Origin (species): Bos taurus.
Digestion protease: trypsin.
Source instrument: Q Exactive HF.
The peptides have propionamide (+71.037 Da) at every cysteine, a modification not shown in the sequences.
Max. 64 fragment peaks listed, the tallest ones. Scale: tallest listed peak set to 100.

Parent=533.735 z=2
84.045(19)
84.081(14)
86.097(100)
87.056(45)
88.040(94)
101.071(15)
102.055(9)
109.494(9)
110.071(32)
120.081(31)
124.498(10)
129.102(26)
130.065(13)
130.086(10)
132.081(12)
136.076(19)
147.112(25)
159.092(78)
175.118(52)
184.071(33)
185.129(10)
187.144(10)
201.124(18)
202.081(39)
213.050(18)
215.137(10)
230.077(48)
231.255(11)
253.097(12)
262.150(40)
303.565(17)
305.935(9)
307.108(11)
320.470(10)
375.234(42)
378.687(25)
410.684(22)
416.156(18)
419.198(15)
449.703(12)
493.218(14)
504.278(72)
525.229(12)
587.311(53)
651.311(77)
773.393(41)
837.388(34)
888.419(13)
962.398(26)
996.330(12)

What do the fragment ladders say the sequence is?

Charge 2+ and m/z 533.735 put the neutral mass of the precursor at 1065.455 Da.

The y series is read from the C-terminus and starts from water plus a proton (19.018):
y1 175.118: +156.100 = R
y2 262.150: +87.032 = S
y3 375.234: +113.084 = L/I
y4 504.278: +129.044 = E
y5 651.311: +147.033 = M(+15.99)
y6 837.388: +186.077 = W
From the last y ion to the intact peptide (MH+): 229.07 = a mass that would fit D + N

b ions read from the N-terminal end; the starting point is a proton (1.007):
b2 230.077: +229.070 = a mass that would fit D + N
b3 416.156: +186.079 = W

Reading, N- to C-terminus: [gap 229.070]WM[Oxidation]ELSR (unresolved stretches are given as masses). Each L may be isoleucine.

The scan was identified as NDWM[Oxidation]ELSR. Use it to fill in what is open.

229.070 Da is ND, whose residues add up to 229.070.
Total: 1065.455 Da calculated, 1065.455 Da from the precursor.

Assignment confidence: secure
Annotated peaks: [(86.097, "immonium L/I"), (88.040, "immonium D"), (159.092, "immonium W"), (651.311, "y5"), (504.278, "y4"), (587.311, "y5-64"), (175.118, "y1"), (230.077, "b2"), (87.056, "a1"), (375.234, "y3"), (773.393, "y6-64"), (262.150, "y2"), (202.081, "a2"), (837.388, "y6"), (410.684, "y6-17^2"), (84.045, "immonium E-18"), (213.050, "b2-17"), (416.156, "b3"), (201.124, "int(LS)"), (419.198, "y6^2"), (888.419, "y7-64"), (102.055, "immonium E")]